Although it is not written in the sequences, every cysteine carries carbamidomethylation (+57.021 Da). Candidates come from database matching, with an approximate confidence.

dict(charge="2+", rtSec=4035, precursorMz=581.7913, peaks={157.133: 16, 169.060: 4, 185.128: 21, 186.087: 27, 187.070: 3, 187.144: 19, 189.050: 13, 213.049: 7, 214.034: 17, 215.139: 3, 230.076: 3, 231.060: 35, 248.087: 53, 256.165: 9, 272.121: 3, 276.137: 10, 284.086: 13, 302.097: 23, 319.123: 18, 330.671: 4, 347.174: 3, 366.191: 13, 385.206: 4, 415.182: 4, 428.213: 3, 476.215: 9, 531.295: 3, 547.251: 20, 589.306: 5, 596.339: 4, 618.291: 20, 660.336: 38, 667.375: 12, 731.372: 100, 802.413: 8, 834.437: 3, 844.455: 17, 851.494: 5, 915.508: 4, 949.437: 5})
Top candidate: M[Oxidation]KEAALAIAND (more likely than not); M[Oxidation]KEAAIAIAND (less likely)
Precursor neutral mass: 1161.568 Da
Peaks accounted for under the best match: internal-AL-CO = 157.133, internal-AL = 185.128, internal-AN = 186.087, y2-H2O = 230.076, y2-NH3 = 231.060, y2 = 248.087, internal-AAL = 256.165, internal-EAA = 272.121, b2 = 276.137, y3-NH3 = 302.097, y3 = 319.123, b6^2 = 330.671, b7^2 = 366.191, internal-EAAL = 385.206, y4-NH3 = 415.182, b4 = 476.215, b5 = 547.251, b6-CH4SO = 596.339, b6 = 660.336, b7-CH4SO = 667.375, b7 = 731.372, b8 = 844.455, b9-CH4SO = 851.494

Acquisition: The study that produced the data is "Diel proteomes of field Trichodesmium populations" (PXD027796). Field populations of the nitrogen-fixing cyanobacterium Trichodesmium were sampled over a diel cycle in the subtropical Atlantic to follow day-night oscillations of the proteome. Colonies were collected in biological triplicate at several time points, and the study asks how photosynthesis and nitrogen fixation can occur together during the day. Experimental condition: organism: Trichodesmium; material: colonies of mixed morphology; setting: open ocean surface, subtropical Atlantic; extract: SDS protein extract, tryptic digest. Protease: trypsin. Which instrument? Q Exactive HF.